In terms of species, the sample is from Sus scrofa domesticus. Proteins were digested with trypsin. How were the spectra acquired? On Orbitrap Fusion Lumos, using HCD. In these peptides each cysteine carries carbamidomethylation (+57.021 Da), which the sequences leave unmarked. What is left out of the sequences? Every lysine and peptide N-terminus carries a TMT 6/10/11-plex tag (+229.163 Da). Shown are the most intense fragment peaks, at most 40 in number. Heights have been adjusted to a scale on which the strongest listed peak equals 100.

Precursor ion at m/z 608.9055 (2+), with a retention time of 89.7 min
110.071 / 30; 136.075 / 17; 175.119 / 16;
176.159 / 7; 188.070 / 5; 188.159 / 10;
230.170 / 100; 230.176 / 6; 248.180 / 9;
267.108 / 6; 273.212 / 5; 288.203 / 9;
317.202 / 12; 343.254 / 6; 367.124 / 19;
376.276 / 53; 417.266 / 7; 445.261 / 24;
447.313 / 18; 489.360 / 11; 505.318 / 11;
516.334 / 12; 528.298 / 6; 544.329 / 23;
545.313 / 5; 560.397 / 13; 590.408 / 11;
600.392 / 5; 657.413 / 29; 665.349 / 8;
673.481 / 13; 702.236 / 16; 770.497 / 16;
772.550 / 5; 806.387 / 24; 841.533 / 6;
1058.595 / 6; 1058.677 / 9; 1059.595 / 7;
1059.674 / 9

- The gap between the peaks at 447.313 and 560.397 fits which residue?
  The gap amounts to 113.084; the matching residue is leucine or isoleucine (L/I) at residue mass 113.084.

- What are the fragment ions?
  230.170 whole tag, 317.202 b1, 376.276 y1, 417.266 a2, 445.261 b2, 447.313 y2, 516.334 a3, 544.329 b3, 560.397 y3, 600.392 precursor-NH3^2+, 657.413 b4, 673.481 y4, 770.497 b5, 772.550 y5, 841.533 b6

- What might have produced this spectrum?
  {"SQVLLAK": "confident, 99%"}

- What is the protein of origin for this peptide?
  Tetratricopeptide repeat protein 21B (TTC21B, A0A8D1X1W3), residues 832 to 838; the same sequence is also encoded elsewhere (other genes: 3).

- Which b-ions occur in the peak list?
  b1, b2, b3, b4, b5 and b6.